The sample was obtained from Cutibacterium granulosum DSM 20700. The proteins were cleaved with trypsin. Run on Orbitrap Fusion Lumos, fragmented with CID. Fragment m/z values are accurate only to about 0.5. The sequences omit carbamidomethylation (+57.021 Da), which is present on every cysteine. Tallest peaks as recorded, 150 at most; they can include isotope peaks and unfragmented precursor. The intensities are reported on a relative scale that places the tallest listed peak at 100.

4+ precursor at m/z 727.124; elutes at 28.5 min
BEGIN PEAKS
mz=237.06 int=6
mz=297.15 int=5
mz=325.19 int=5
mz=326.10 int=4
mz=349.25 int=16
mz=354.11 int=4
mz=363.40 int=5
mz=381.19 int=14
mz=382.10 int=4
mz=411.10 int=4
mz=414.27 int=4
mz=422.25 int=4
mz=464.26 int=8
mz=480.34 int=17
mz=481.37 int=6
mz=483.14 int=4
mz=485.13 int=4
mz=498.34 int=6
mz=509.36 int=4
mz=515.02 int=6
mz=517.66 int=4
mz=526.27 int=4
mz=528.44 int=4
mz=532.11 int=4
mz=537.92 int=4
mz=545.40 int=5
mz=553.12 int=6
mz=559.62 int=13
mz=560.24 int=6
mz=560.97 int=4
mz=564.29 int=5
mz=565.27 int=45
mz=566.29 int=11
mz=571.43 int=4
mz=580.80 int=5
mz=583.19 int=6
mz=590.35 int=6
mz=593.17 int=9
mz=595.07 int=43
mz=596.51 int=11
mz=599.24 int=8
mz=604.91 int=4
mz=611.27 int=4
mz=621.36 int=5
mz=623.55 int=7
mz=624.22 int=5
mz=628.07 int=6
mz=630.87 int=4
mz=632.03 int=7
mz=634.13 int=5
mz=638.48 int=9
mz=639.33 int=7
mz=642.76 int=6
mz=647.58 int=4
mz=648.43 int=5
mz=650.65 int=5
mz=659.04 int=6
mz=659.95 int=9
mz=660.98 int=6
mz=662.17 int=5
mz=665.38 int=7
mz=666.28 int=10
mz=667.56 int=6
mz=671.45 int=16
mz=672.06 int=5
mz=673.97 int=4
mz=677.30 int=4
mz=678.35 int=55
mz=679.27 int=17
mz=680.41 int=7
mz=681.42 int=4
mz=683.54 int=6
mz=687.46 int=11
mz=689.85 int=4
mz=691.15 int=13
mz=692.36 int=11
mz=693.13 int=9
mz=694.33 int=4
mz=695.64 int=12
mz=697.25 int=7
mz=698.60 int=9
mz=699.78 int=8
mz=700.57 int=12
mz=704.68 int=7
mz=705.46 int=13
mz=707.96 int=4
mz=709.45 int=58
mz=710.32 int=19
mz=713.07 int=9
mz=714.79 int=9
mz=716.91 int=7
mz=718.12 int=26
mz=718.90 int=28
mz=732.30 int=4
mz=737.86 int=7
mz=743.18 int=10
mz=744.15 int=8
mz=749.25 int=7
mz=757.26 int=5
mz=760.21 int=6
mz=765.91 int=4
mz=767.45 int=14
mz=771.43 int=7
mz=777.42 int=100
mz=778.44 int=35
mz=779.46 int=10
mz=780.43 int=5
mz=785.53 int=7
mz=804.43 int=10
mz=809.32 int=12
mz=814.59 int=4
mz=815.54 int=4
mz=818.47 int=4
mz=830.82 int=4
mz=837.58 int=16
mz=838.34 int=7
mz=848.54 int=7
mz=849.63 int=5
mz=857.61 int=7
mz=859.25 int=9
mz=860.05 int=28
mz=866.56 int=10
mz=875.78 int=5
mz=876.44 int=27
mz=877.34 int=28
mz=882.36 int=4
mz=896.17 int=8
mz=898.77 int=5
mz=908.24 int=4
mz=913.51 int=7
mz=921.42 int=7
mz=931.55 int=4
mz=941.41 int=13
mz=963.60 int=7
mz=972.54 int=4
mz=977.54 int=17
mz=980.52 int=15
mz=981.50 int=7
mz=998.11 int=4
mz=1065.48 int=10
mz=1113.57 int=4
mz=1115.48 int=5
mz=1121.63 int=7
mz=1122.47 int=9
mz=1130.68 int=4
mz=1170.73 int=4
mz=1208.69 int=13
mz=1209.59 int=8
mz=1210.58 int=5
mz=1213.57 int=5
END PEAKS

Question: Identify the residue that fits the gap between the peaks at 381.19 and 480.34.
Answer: The gap amounts to 99.15; the matching residue is valine (V) at residue mass 99.07.

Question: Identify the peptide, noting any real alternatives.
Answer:
1) SGVHVDATVNHAGKPVQSGSTVVLTDSDK: 0.99

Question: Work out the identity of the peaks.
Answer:
mz,ion
349.25,y3
381.19,b4
382.10,b4+i
464.26,y4
480.34,b5
481.37,b5+i
565.27,y5
566.29,y5+i
595.07,b12^2
666.28,b7
678.35,y6
679.27,y6+i
687.46,b14^2
709.45,y14-H2O^2
777.42,y7
778.44,y7+i
866.56,b9
876.44,y8
977.54,y9
980.52,b10
981.50,b10+i
1121.63,y11
1208.69,y12
1209.59,y12+i

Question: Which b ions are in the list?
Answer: b4, b5, b7, b9, b10, b12 and b14.

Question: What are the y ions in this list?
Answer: y3, y4, y5, y6, y7, y8, y9, y11 and y12.

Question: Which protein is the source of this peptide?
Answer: Uncharacterized protein (H641_03515, U1FCF0), residues 55 to 83.